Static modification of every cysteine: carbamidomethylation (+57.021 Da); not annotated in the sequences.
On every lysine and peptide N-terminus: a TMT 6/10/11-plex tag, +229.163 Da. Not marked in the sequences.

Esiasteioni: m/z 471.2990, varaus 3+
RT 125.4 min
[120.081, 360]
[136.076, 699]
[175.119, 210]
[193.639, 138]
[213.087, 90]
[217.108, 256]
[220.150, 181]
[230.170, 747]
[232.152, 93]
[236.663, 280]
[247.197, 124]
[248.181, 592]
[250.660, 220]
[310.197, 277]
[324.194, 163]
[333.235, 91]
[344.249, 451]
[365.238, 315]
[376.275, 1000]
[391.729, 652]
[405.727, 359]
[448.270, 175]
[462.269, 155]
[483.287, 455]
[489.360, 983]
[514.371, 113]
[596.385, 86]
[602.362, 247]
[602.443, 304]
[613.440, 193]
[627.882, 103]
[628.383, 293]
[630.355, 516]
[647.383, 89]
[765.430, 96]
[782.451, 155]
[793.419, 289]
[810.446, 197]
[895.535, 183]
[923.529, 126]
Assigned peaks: 376.275 (y1 +K) | 489.360 (y2 +I) | 602.443 (y3 +I) | 193.639 (b1²⁺ +R) | 250.660 (b2²⁺ +N) | 647.383 (b3 +F) | 324.194 (b3²⁺) | 810.446 (b4 +Y) | 405.727 (b4²⁺) | 923.529 (b5 +I) | 462.269 (b5²⁺) | 483.287 (b2-NH3) | 630.355 (b3-NH3) | 793.419 (b4-NH3) | 782.451 (a4) | 895.535 (a5) | 120.081 (Imm-F) | 136.076 (Imm-Y) | 230.170 (tag ion)
Putative IDs:
1. RNFYIIK	confident, 99%
Mods: only the fixed ones | Chemical formula: C62[13C]8H112N14[15N]2O14 | Calculated mass: 1410.8753 Da | Precursor error: -0.1 ppm | Bond coverage: 6 of 6 | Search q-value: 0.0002 | Protein match: Tyrosine--tRNA ligase, mitochondrial (YARS2, Q9Y2Z4) | Position in protein: 467-473 | Protein's organism: Homo sapiens | Measured neutral mass: 1410.875 Da | Stretches of unproven order: none

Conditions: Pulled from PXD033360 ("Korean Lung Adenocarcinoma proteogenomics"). The material is from Homo sapiens. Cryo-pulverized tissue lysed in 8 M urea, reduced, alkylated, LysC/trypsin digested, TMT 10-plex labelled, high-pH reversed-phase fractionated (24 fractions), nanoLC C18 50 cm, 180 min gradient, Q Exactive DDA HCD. The sample: material: lung tissue; clinical group: never-smoker lung adenocarcinoma without EGFR or ALK alteration; extract: tryptic peptides, high-pH reversed-phase fraction, global proteome; fraction: 1. Proteins were cut into peptides with trypsin. Spectra were acquired by HCD fragmentation; the instrument was Q Exactive.